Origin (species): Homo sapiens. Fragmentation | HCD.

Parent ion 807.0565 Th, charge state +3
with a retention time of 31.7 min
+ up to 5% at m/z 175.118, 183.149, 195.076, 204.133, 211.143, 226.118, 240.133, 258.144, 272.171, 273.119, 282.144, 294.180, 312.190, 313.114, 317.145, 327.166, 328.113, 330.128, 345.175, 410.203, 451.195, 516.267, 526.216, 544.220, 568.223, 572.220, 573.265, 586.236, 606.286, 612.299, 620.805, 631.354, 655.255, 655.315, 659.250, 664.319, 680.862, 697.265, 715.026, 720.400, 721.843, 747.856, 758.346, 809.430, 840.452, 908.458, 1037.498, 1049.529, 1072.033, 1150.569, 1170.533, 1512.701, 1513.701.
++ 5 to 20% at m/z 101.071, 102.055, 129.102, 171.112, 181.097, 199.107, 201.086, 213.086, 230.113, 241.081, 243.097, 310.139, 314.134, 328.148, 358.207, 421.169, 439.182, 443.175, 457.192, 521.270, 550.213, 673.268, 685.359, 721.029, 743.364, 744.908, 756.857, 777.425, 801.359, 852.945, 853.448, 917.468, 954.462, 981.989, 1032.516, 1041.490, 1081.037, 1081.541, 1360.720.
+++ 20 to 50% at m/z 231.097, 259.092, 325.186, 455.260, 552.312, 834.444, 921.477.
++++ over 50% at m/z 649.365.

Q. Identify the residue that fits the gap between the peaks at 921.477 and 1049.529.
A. The difference is 128.052, which corresponds to glutamine (Q), residue mass 128.059.

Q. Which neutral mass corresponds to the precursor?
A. Evaluating 3 × (m/z − 1.00728) gives 2418.148 Da.

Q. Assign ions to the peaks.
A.
* 101.07 = Q immonium
* 102.06 = a1
* 129.10 = y1-18
* 171.11 = internal-PT-28
* 181.10 = internal-PT-18
* 183.15 = internal-PL-28
* 199.11 = internal-PT
* 204.13 = y2
* 211.14 = internal-PL
* 226.12 = internal-GAP
* 230.11 = internal-TQ
* 231.10 = a2
* 240.13 = internal-EK-18
* 241.08 = b2-18
* 258.14 = internal-EK
* 259.09 = b2
* 273.12 = internal-QSG
* 294.18 = internal-PLT-18
* 312.19 = internal-PLT
* 317.15 = internal-TQS
* 325.19 = y7^2
* 327.17 = internal-SEK-18
* 328.15 = a3
* 345.18 = internal-SEK
* 358.21 = y4
* 439.18 = b4-18
* 455.26 = y5
* 457.19 = b4
* 516.27 = y12-18^2
* 544.22 = internal-PTEES
* 552.31 = y6
* 568.22 = b5-18
* 586.24 = b5
* 649.37 = y7
* 673.27 = internal-PTEESE
* 680.86 = y15^2
* 697.27 = b6-18
* 720.40 = y8
* 721.03 = y22^3
* 744.91 = y16^2
* 777.43 = y9
* 809.43 = y17^2
* 834.44 = y10
* 852.95 = y18^2
* 853.45 = y18^2 iso1
* 908.46 = y19-18^2
* 917.47 = y19^2
* 921.48 = y11
* 981.99 = y20^2
* 1032.52 = y21^2
* 1049.53 = y12
* 1072.03 = y22-18^2
* 1081.04 = y22^2
* 1081.54 = y22^2 iso1
* 1360.72 = y15

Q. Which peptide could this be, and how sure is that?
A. EEPTEESEKPLTQSGGAPPPPGGK
Confidence: secure, 99%